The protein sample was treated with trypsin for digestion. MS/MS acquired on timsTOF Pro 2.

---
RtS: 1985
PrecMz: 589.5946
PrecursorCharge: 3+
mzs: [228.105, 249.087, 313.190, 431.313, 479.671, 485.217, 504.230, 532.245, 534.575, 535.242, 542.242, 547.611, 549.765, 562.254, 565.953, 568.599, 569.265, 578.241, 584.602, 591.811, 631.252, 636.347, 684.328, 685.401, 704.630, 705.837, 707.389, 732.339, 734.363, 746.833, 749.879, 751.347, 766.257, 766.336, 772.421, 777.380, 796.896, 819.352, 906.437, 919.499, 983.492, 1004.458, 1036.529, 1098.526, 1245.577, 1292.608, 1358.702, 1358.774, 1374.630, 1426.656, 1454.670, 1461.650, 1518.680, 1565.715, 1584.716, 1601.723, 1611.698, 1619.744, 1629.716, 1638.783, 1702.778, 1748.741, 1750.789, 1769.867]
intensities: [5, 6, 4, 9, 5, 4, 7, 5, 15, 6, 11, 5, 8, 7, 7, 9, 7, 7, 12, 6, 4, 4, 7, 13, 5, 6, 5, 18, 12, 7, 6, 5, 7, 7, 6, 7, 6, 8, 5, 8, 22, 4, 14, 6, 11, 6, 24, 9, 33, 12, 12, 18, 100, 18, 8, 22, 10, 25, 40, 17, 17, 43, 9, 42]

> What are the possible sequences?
{"M[Oxidation]TGSEFDFEEM[Oxidation]KRK": "99%"}

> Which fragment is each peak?
b2 at 249.087, y3 at 431.313, y8^2 at 549.765, y5 at 707.389, y12-17^2 at 751.347, b7-18 at 766.257, y7-64 at 919.499, y7 at 983.492, y8 at 1098.526, y9 at 1245.577, y10 at 1374.630, y11 at 1461.650, y12 at 1518.680, y13-18 at 1601.723, y13 at 1619.744

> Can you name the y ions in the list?
y3, y5, y7, y8, y9, y10, y11, y12 and y13.

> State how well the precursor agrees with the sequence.
Theory gives m/z 589.5957; the error is then -1.8 ppm.

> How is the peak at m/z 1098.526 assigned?
m/z 1098.526 is identified as y8, representing the last 8 residues (DFEEMKRK), charge 1+.